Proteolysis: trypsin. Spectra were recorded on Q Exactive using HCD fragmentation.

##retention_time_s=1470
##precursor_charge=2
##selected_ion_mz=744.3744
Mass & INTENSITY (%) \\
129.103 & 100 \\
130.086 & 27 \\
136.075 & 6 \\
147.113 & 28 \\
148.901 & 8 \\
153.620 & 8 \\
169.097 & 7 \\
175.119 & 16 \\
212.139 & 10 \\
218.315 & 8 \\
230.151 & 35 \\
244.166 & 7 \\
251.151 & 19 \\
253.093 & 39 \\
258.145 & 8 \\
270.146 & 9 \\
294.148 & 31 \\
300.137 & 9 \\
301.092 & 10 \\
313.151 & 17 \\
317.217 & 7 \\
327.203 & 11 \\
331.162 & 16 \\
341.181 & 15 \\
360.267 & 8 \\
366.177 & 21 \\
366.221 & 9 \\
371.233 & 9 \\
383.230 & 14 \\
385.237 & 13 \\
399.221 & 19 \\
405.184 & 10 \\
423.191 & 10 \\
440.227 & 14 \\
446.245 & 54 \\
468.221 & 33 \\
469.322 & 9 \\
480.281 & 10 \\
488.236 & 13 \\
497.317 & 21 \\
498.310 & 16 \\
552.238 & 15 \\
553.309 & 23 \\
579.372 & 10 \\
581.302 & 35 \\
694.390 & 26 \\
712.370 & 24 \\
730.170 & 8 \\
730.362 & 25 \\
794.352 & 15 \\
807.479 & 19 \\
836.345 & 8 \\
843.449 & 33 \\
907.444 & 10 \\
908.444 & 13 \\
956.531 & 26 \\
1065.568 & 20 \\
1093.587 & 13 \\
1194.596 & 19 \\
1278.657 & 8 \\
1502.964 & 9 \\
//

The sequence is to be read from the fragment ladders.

Since the precursor at m/z 744.3744 has charge 2+, its neutral mass is 1486.734 Da.

For the y series, read from the C-terminus and start from water plus a proton (19.018):
y1 147.113: +128.095 = K
y2 294.148: +147.035 = M(+15.99)
y3 423.191: +129.043 = E
y4 552.238: +129.047 = E
y6 794.352: +242.114 = a mass that would fit E + L/I, or N + Q
y7 907.444: +113.092 = L/I
Going from the last y ion to the whole peptide (MH+): 580.30 = a gap of unknown composition

b series read N-terminus first; origin at a proton (1.007):
b? 331.162: +330.155 = a gap of unknown composition
b? 468.221: +137.059 = H
b? 581.302: +113.081 = L/I
b? 694.390: +113.088 = L/I
b? 807.479: +113.089 = L/I
b? 1065.568: +258.089 = possibly E + E
b? 1194.596: +129.028 = E
From the final b ion to the whole peptide (MH+ minus water): 275.13 = a mass that would fit F + Q, or K + M(+15.99)

From b 807.479, y 552.238 and the neutral mass: 129.03 = E

Partial sequence: <gap 330.155>HLLLEEEM(ox)K. L stands for leucine or isoleucine, which have the same mass.

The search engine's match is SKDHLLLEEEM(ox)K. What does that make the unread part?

SKD accounts for the 330.155 gap (calc. 330.154).
Whole peptide: calculated 1486.734 Da, measured 1486.734.

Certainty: firm, 99%
Annotated peaks: 147.113: y1 | 294.148: y2 | 423.191: y3 | 552.238: y4 | 794.352: y6 | 907.444: y7 | 331.162: b3 | 468.221: b4 | 581.302: b5 | 694.390: b6 | 807.479: b7 | 1065.568: b9 | 1194.596: b10 | 129.103: y1-H2O | 130.086: y1-NH3 | 230.151: y2-CH4SO | 405.184: y3-H2O | 488.236: y4-CH4SO | 730.362: y6-CH4SO | 843.449: y7-CH4SO | 956.531: y8-CH4SO | 1093.587: y9-CH4SO | 313.151: b3-H2O | 440.227: a4 | 553.309: a5 | 366.177: DHL internal